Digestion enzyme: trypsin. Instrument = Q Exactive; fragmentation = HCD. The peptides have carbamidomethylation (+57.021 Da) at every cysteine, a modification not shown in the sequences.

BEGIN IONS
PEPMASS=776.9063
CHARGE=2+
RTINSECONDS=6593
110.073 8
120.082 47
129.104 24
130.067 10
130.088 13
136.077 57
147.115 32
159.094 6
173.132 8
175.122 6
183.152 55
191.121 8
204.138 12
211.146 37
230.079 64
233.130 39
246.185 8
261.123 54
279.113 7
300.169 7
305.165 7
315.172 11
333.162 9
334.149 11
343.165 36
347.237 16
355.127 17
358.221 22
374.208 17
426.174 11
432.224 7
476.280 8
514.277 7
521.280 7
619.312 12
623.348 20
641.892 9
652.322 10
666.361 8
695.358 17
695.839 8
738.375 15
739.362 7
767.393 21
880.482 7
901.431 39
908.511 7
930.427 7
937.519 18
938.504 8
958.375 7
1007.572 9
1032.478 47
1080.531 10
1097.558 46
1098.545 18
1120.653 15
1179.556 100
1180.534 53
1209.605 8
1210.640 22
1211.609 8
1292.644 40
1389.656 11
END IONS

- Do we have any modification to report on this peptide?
  No modification to report.

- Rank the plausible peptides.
  DNIICGITSVAFSR - firm, 99%

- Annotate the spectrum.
  120.08: F immonium
175.12: y1
230.08: b2
315.17: a3
343.17: b3
666.36: y6
880.48: y8
937.52: y9
1080.53: y10-NH3
1097.56: y10
1210.64: y11